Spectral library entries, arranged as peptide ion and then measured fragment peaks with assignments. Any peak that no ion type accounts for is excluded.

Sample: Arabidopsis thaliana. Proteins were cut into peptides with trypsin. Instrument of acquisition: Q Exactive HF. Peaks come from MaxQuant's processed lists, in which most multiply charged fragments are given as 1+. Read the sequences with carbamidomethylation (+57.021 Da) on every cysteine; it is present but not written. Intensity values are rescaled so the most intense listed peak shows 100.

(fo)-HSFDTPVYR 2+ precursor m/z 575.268
110.071	89	Imm-H
120.081	33	Imm-F
136.076	100	Imm-Y
166.061	67	b1
175.119	53	y1
225.099	35	a2
235.083	21	b2-H2O
253.093	59	b2
534.303	27	y4
635.350	66	y5
750.377	38	y6
897.442	54	y7
975.424	23	b8
984.483	37	y8
Conf.: high

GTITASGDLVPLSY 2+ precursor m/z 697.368
136.075	20	Imm-Y
159.077	4	b2
173.129	4	internal LS-CO
182.081	39	y1
183.149	42	internal PL-CO
187.144	9	internal TI-CO
197.128	7	internal VP
201.123	11	internal LS
211.144	54	internal PL
215.138	7	internal TI
251.102	7	y2-H2O
254.150	11	b3-H2O
269.113	63	y2
280.166	6	internal PLS-H2O
298.176	40	internal PLS
355.198	6	b4-H2O
364.187	2	y3-H2O
373.209	7	b4
382.197	5	y3
426.235	6	b5-H2O
444.246	5	b5
461.240	17	y4-H2O
479.250	100	y4
513.267	5	b6-H2O
531.275	5	b6
578.317	4	y5
703.328	5	b8
798.401	11	b9-H2O
897.467	14	b10-H2O
915.479	8	b10
Conf.: high